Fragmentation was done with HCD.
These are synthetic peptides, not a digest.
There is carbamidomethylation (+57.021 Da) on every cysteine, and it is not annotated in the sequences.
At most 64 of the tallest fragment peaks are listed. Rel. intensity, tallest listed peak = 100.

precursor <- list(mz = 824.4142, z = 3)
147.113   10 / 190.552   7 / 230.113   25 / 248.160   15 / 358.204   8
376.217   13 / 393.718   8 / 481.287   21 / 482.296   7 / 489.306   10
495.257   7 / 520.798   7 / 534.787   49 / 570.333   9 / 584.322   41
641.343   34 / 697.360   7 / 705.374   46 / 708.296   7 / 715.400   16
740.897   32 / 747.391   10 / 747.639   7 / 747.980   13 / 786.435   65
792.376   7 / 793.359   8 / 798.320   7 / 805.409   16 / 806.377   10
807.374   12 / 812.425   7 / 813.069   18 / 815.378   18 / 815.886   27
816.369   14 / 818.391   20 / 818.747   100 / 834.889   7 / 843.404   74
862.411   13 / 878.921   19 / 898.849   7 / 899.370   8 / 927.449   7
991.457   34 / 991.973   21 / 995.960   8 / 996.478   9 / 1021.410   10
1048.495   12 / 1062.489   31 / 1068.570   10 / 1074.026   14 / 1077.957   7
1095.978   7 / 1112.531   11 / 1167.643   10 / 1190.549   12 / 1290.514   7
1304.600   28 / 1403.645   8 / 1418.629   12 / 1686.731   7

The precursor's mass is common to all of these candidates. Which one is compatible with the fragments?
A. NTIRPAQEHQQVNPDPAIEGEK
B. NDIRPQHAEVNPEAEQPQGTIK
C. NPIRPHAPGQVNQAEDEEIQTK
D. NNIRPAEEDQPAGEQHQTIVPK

Pick C, NPIRPHAPGQVNQAEDEEIQTK. How many b and y ions match? 1 for A, 1 for B, 32 for C and 1 for D.

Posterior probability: 99%
Identified fragments: prec-NH3^3 (818.747) | y15^2 (843.404) | b7 (786.435) | b10^2 (534.787) | b13^2 (705.374) | b11^2 (584.322) | b12^2 (641.343) | y8 (991.457) | b14^2 (740.897) | y9 (1062.489) | y11 (1304.600) | int QT (230.113) | b4 (481.287) | b18^2 (991.973) | y16^2 (878.921) | b15^2 (805.409) | b6 (715.400) | y2 (248.160) | y19^2 (1074.026) | y7 (862.411) | y3 (376.217) | b19^2 (1048.495) | y10 (1190.549) | b20^2 (1112.531) | b11 (1167.643) | b10 (1068.570) | y4 (489.306) | y6 (747.391) | y1 (147.113) | b7^2 (393.718) | y18^2 (995.960) | b6^2 (358.204) | y12 (1403.645) | b17^2 (927.449) | y15-NH3^2 (834.889)